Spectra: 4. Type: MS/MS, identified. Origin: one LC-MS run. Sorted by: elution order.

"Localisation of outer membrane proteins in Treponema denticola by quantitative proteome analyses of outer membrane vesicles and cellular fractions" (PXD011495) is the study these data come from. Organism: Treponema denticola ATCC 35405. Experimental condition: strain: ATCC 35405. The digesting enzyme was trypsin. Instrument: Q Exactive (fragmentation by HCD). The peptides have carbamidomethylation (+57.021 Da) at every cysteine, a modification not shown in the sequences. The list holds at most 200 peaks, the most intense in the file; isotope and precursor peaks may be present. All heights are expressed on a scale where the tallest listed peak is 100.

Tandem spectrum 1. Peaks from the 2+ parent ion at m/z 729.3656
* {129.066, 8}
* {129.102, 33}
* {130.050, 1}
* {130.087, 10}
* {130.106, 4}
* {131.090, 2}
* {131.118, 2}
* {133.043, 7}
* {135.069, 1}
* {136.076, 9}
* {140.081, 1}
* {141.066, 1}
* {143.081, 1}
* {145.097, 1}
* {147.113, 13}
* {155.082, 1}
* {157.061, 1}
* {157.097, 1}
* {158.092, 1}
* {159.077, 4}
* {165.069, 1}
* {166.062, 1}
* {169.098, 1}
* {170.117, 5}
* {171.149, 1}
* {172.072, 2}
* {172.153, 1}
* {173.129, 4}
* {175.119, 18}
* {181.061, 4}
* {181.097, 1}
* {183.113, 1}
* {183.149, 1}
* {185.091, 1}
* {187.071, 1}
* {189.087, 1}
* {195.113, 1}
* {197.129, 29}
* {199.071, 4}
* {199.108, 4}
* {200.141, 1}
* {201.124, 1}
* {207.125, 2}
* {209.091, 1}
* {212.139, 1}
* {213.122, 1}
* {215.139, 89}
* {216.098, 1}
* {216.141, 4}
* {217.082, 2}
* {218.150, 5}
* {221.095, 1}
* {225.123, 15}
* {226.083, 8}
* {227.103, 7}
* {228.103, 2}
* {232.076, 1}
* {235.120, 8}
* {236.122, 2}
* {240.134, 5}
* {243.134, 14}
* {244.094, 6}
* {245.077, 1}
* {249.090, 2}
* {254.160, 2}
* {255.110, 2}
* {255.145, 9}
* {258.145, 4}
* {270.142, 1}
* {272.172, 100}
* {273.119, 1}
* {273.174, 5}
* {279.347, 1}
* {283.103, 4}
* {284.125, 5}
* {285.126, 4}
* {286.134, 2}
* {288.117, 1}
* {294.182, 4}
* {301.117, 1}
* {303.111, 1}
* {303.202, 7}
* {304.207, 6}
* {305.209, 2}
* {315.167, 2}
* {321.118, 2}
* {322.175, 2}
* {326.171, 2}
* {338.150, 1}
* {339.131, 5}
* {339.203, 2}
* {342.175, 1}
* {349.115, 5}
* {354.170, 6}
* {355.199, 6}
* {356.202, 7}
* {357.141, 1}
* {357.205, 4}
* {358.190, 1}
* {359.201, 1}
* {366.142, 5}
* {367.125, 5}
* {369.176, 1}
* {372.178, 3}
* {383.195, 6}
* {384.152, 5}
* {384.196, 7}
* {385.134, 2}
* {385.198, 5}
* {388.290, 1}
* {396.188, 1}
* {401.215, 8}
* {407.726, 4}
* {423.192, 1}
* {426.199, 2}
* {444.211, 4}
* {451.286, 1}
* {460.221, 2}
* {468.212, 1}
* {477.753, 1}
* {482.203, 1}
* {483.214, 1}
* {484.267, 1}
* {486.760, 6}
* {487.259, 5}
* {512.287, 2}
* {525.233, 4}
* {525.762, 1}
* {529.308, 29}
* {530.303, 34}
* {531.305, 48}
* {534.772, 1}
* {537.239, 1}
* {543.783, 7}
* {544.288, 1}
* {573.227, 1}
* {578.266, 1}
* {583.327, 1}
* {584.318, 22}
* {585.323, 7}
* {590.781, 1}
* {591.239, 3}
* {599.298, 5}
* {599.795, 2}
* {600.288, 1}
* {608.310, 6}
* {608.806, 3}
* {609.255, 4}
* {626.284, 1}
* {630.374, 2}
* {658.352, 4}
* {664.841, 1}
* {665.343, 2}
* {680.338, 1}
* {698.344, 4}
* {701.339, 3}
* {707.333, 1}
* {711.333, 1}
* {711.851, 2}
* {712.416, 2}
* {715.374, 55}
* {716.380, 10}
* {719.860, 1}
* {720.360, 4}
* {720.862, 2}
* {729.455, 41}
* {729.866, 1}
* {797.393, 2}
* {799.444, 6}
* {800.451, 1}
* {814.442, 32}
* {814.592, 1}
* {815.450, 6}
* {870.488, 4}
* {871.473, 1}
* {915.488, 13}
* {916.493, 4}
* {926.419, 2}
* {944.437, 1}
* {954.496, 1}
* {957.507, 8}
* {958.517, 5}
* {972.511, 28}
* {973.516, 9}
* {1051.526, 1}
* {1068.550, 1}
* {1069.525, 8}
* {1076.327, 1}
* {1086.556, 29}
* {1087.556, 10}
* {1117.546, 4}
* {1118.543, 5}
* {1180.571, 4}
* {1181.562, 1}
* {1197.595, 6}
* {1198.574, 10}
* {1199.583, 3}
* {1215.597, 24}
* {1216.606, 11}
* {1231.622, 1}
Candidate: EIENGTVGEKEPR, 99%
Marked peaks: 175.119 = y(1) | 272.172 = y(2) | 401.215 = y(3) | 529.308 = y(4) | 658.352 = y(5) | 715.374 = y(6) | 358.190 = y(6)^2 | 814.442 = y(7) | 407.726 = y(7)^2 | 915.488 = y(8) | 972.511 = y(9) | 486.760 = y(9)^2 | 1086.556 = y(10) | 543.783 = y(10)^2 | 1215.597 = y(11) | 664.841 = y(12)^2 | 243.134 = b(2) | 372.178 = b(3) | 158.092 = y(1)-NH3 | 254.160 = y(2)-H2O | 255.145 = y(2)-NH3 | 512.287 = y(4)-NH3 | 698.344 = y(6)-NH3 | 954.496 = y(9)-H2O | 477.753 = y(9)-H2O^2 | 1068.550 = y(10)-H2O | 1069.525 = y(10)-NH3 | 534.772 = y(10)-H2O^2 | 1197.595 = y(11)-H2O | 1198.574 = y(11)-NH3 | 599.298 = y(11)-H2O^2 | 225.123 = b(2)-H2O | 354.170 = b(3)-H2O | 468.212 = b(4)-H2O | 525.233 = b(5)-H2O | 626.284 = b(6)-H2O | 215.139 = a(2) | 720.360 = parent-H2O^2 | 129.102 = VG-CO internal | 141.066 = GT-H2O internal | 157.097 = VG internal | 159.077 = GT internal | 172.072 = NG internal | 173.129 = TV-CO internal | 183.113 = TV-H2O internal | 187.071 = GE internal | 199.108 = EP-CO internal | 201.124 = TV internal | 209.091 = EP-H2O internal | 216.098 = EN-CO internal | 226.083 = EN-H2O internal | 227.103 = EP internal | 240.134 = EK-H2O internal | 244.094 = EN internal | 255.110 = NGT-H2O internal | 258.145 = EK internal | 273.119 = NGT internal | 283.103 = ENG-H2O internal | 301.117 = ENG internal | 315.167 = GEK internal | 355.199 = KEP internal | 444.211 = GEKE internal | 130.106 = VG-CO internal M+1 | 216.141 = a(2) M+1 | 228.103 = EP internal M+1 | 273.174 = y(2) M+1 | 487.259 = y(9)^2 M+1 | 544.288 = y(10)^2 M+1 | 599.795 = y(11)-H2O^2 M+1 | 665.343 = y(12)^2 M+1 | 716.380 = y(6) M+1 | 720.862 = parent-H2O^2 M+1 | 815.450 = y(7) M+1 | 916.493 = y(8) M+1 | 973.516 = y(9) M+1 | 1087.556 = y(10) M+1 | 1199.583 = y(11)-NH3 M+1 | 1216.606 = y(11) M+1

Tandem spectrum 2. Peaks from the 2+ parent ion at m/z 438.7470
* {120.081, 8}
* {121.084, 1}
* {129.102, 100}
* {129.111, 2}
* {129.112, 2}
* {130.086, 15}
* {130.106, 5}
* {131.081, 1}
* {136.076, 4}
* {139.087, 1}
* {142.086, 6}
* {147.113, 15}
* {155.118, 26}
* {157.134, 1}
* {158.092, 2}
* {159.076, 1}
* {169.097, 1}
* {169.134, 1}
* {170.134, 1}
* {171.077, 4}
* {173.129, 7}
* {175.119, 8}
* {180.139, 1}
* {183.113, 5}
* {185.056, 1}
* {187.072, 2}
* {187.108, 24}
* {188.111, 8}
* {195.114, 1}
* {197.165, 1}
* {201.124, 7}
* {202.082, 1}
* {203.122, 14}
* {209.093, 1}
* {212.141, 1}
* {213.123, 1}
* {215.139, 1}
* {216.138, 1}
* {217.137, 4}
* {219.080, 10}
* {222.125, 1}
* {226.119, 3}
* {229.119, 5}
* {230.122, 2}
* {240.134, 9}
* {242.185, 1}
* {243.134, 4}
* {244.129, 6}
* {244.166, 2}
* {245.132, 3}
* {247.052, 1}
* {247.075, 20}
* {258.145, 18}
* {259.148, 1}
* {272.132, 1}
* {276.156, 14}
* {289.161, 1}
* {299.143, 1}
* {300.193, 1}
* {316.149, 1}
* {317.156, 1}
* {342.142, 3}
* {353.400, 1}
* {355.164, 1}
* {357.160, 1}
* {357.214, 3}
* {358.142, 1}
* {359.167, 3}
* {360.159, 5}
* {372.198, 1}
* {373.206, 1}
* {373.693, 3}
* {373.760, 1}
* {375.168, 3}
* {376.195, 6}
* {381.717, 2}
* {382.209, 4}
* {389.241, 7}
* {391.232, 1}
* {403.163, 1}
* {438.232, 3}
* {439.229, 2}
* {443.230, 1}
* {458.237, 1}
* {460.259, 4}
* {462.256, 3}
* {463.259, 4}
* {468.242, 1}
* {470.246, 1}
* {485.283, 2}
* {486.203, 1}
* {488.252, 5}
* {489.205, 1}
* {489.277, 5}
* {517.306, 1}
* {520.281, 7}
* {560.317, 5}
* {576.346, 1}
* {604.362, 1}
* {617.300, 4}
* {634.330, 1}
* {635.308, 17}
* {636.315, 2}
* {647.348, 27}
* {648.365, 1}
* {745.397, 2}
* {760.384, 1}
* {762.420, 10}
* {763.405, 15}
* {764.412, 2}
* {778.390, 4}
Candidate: IKDMIEK, 99%
Marked peaks: 147.113 = y(1) | 276.156 = y(2) | 389.241 = y(3) | 520.281 = y(4) | 635.308 = y(5) | 763.405 = y(6) | 382.209 = y(6)^2 | 242.185 = b(2) | 357.214 = b(3) | 488.252 = b(4) | 129.102 = y(1)-H2O | 130.086 = y(1)-NH3 | 258.145 = y(2)-H2O | 617.300 = y(5)-H2O | 745.397 = y(6)-H2O | 373.693 = y(6)-NH3^2 | 470.246 = b(4)-H2O | 460.259 = a(4) | 360.159 = DMI internal | 375.168 = KDM internal | 489.205 = DMIE internal | 259.148 = y(2)-H2O M+1 | 636.315 = y(5) M+1 | 764.412 = y(6) M+1

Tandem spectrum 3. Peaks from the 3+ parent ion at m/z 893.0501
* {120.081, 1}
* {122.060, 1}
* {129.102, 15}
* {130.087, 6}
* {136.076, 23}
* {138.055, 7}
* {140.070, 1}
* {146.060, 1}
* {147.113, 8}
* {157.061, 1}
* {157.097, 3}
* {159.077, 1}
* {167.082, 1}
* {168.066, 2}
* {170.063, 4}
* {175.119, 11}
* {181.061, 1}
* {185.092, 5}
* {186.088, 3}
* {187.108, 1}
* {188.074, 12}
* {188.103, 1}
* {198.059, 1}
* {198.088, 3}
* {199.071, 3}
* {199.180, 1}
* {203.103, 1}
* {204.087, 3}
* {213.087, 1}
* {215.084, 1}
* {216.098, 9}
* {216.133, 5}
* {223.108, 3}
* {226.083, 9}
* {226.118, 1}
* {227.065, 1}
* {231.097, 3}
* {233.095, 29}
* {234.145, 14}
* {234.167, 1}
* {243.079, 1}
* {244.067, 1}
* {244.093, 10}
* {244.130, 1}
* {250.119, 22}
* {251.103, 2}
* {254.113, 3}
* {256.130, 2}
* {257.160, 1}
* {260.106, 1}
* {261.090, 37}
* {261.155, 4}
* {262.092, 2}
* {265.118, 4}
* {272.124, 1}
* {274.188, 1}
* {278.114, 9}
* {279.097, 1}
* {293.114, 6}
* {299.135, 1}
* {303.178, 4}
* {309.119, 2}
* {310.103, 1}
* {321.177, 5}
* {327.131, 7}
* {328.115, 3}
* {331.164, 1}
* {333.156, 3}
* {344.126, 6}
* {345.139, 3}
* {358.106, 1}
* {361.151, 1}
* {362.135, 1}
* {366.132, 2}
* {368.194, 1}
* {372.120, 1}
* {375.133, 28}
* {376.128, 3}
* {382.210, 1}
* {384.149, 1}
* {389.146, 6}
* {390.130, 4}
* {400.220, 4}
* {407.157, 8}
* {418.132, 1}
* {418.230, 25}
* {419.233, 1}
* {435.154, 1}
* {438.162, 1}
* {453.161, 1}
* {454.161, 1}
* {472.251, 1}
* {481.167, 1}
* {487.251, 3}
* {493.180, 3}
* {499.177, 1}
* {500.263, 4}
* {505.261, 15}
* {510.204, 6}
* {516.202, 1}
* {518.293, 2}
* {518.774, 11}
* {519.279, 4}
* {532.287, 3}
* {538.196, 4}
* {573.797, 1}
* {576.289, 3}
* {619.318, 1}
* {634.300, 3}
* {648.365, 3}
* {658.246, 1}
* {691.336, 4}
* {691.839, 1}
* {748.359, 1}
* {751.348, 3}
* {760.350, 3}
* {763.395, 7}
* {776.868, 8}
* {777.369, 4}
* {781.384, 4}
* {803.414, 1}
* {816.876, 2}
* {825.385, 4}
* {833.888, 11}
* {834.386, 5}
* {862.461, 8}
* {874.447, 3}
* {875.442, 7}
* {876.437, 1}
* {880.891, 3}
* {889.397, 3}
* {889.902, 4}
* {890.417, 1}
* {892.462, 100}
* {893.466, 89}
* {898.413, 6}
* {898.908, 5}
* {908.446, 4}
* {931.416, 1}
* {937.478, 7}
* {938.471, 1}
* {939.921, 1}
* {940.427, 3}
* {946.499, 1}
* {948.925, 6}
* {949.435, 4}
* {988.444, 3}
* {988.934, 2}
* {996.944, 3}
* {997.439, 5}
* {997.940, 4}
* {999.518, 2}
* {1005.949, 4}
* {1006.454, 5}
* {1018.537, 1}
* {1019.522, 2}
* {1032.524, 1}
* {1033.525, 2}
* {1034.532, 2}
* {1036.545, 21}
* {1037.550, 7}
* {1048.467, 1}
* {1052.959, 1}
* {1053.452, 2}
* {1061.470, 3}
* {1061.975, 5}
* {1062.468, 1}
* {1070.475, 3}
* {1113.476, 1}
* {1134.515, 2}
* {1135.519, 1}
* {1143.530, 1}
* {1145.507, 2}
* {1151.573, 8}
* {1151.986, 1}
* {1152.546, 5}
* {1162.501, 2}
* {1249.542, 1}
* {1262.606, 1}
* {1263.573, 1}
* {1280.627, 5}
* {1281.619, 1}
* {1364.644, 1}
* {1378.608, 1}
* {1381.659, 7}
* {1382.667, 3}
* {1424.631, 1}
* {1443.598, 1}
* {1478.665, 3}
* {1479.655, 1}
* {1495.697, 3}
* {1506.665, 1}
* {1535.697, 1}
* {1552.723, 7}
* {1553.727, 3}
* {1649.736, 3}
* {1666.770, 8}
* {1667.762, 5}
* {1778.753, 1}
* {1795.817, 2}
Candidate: MENYENTENGNTEDVRFESPSSK, 99%
Marked peaks: 147.113 = y(1) | 234.145 = y(2) | 321.177 = y(3) | 418.230 = y(4) | 505.261 = y(5) | 634.300 = y(6) | 937.478 = y(8) | 1036.545 = y(9) | 518.774 = y(9)^2 | 1151.573 = y(10) | 576.289 = y(10)^2 | 1381.659 = y(12) | 691.336 = y(12)^2 | 1495.697 = y(13) | 748.359 = y(13)^2 | 1552.723 = y(14) | 776.868 = y(14)^2 | 1666.770 = y(15) | 833.888 = y(15)^2 | 1795.817 = y(16) | 898.413 = y(16)^2 | 948.925 = y(17)^2 | 1005.949 = y(18)^2 | 1070.475 = y(19)^2 | 261.090 = b(2) | 375.133 = b(3) | 538.196 = b(4) | 129.102 = y(1)-H2O | 130.087 = y(1)-NH3 | 216.133 = y(2)-H2O | 400.220 = y(4)-H2O | 487.251 = y(5)-H2O | 244.130 = y(5)-H2O^2 | 1018.537 = y(9)-H2O | 1019.522 = y(9)-NH3 | 1262.606 = y(11)-H2O | 1263.573 = y(11)-NH3 | 1364.644 = y(12)-NH3 | 1478.665 = y(13)-NH3 | 1535.697 = y(14)-NH3 | 1649.736 = y(15)-NH3 | 889.397 = y(16)-H2O^2 | 889.902 = y(16)-NH3^2 | 939.921 = y(17)-H2O^2 | 940.427 = y(17)-NH3^2 | 996.944 = y(18)-H2O^2 | 997.439 = y(18)-NH3^2 | 1061.470 = y(19)-H2O^2 | 243.079 = b(2)-H2O | 358.106 = b(3)-NH3 | 233.095 = a(2) | 510.204 = a(4) | 157.097 = SP-CO internal | 167.082 = SP-H2O internal | 185.092 = SP internal | 188.103 = NT-CO internal | 198.088 = NT-H2O internal | 203.103 = TE-CO internal | 213.087 = TE-H2O internal | 216.098 = NT internal | 226.083 = EN-H2O internal | 231.097 = TE internal | 244.093 = EN internal | 250.119 = NY-CO internal | 254.113 = SPS-H2O internal | 265.118 = YE-CO internal | 272.124 = SPS internal | 278.114 = NY internal | 293.114 = YE internal | 327.131 = ENT-H2O internal | 345.139 = ENT internal | 389.146 = ENY-H2O internal | 407.157 = ENY internal | 532.287 = VRFE internal | 120.081 = immonium F | 136.076 = immonium Y | 262.092 = b(2) M+1 | 419.233 = y(4) M+1 | 519.279 = y(9)^2 M+1 | 691.839 = y(12)^2 M+1 | 777.369 = y(14)^2 M+1 | 834.386 = y(15)^2 M+1 | 898.908 = y(16)^2 M+1 | 949.435 = y(17)^2 M+1 | 997.940 = y(18)-NH3^2 M+1 | 1006.454 = y(18)^2 M+1 | 1037.550 = y(9) M+1 | 1061.975 = y(19)-H2O^2 M+1 | 1062.468 = y(19)-H2O^2 M+2 | 1382.667 = y(12) M+1 | 1479.655 = y(13)-NH3 M+1 | 1553.727 = y(14) M+1 | 1667.762 = y(15) M+1

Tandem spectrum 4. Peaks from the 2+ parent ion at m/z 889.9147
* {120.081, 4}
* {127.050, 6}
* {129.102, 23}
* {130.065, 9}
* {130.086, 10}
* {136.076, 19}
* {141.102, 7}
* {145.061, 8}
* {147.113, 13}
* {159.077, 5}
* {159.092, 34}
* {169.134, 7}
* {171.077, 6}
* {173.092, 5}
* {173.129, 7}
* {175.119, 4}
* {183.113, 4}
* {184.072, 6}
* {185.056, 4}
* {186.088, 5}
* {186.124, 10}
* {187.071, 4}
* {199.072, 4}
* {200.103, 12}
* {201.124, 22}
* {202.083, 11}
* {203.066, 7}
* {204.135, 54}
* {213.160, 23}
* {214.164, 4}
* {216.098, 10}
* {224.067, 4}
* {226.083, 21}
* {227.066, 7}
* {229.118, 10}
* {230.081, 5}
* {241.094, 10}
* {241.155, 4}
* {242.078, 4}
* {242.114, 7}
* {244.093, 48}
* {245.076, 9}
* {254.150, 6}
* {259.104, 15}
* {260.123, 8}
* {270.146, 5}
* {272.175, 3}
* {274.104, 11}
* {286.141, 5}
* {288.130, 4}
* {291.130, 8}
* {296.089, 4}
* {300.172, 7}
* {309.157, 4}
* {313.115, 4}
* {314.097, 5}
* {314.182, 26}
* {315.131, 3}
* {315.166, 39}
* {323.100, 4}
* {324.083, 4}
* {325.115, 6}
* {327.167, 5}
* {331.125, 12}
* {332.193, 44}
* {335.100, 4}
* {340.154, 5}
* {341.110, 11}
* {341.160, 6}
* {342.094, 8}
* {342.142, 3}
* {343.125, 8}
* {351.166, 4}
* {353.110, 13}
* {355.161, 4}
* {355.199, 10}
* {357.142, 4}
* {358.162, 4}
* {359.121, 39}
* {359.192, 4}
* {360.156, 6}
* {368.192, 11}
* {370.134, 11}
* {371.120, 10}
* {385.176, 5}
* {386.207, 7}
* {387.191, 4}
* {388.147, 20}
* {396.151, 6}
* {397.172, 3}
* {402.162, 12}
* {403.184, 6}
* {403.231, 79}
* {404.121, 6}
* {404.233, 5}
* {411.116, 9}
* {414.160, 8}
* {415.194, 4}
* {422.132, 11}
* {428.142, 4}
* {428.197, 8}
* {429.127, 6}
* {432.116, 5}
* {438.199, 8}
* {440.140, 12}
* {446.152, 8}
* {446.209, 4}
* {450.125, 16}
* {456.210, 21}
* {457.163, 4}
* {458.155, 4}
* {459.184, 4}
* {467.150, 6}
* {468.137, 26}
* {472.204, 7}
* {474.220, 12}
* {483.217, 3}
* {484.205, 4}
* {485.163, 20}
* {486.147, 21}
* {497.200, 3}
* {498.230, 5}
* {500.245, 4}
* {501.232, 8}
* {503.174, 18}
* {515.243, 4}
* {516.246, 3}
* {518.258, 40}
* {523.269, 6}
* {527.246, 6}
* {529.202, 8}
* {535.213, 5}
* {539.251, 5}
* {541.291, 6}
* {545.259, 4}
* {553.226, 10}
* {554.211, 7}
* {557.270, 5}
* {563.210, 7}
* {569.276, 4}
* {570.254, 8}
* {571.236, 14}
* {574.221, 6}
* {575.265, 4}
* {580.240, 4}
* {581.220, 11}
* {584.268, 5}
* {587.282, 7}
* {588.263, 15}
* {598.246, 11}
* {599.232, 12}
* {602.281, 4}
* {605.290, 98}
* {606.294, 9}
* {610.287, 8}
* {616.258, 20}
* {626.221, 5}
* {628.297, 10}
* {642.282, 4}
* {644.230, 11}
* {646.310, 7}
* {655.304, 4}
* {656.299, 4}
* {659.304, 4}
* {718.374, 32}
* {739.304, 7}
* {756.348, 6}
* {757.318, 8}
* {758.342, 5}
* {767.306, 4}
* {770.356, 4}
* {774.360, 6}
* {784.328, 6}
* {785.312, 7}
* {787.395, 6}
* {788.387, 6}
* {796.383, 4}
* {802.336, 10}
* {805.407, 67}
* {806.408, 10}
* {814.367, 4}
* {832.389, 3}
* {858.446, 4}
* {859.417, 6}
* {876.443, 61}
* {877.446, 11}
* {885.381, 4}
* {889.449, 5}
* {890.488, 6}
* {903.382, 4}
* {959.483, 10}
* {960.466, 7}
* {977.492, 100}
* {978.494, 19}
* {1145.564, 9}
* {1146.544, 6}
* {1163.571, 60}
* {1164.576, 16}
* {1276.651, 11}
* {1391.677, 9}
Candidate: GSNEDLWTASISDAQGK, 99%
Marked peaks: 147.113 = y(1) | 204.135 = y(2) | 332.193 = y(3) | 403.231 = y(4) | 518.258 = y(5) | 605.290 = y(6) | 718.374 = y(7) | 805.407 = y(8) | 876.443 = y(9) | 977.492 = y(10) | 1163.571 = y(11) | 1276.651 = y(12) | 1391.677 = y(13) | 145.061 = b(2) | 259.104 = b(3) | 388.147 = b(4) | 503.174 = b(5) | 616.258 = b(6) | 802.336 = b(7) | 903.382 = b(8) | 129.102 = y(1)-H2O | 130.086 = y(1)-NH3 | 186.124 = y(2)-H2O | 314.182 = y(3)-H2O | 315.166 = y(3)-NH3 | 386.207 = y(4)-NH3 | 500.245 = y(5)-H2O | 501.232 = y(5)-NH3 | 587.282 = y(6)-H2O | 588.263 = y(6)-NH3 | 787.395 = y(8)-H2O | 788.387 = y(8)-NH3 | 859.417 = y(9)-NH3 | 959.483 = y(10)-H2O | 960.466 = y(10)-NH3 | 1145.564 = y(11)-H2O | 1146.544 = y(11)-NH3 | 127.050 = b(2)-H2O | 241.094 = b(3)-H2O | 242.078 = b(3)-NH3 | 370.134 = b(4)-H2O | 371.120 = b(4)-NH3 | 485.163 = b(5)-H2O | 486.147 = b(5)-NH3 | 598.246 = b(6)-H2O | 599.232 = b(6)-NH3 | 784.328 = b(7)-H2O | 785.312 = b(7)-NH3 | 885.381 = b(8)-H2O | 159.077 = AS internal | 173.092 = TA internal | 173.129 = SI-CO internal | 183.113 = SI-H2O internal | 184.072 = SN-H2O internal | 185.056 = SD-H2O internal | 186.088 = QG internal | 187.071 = DA internal | 200.103 = AQ internal | 201.124 = SI internal | 202.083 = SN internal | 203.066 = SD internal | 216.098 = NE-CO internal | 226.083 = NE-H2O internal | 227.066 = ED-H2O internal | 229.118 = DL internal | 242.114 = TAS-H2O internal | 244.093 = NE internal | 245.076 = ED internal | 260.123 = TAS internal | 272.175 = LW-CO internal | 274.104 = SDA internal | 300.172 = LW internal | 313.115 = SNE-H2O internal | 315.131 = DAQ internal | 331.125 = SNE internal | 341.110 = NED-H2O internal | 358.162 = EDL internal | 359.121 = NED internal | 359.192 = ASIS internal | 387.191 = ISDA internal | 402.162 = SDAQ internal | 403.184 = SISD internal | 446.152 = SNED internal | 472.204 = NEDL internal | 516.246 = DLWT internal | 159.092 = immonium W | 404.233 = y(4) M+1 | 606.294 = y(6) M+1 | 806.408 = y(8) M+1 | 877.446 = y(9) M+1 | 978.494 = y(10) M+1 | 1164.576 = y(11) M+1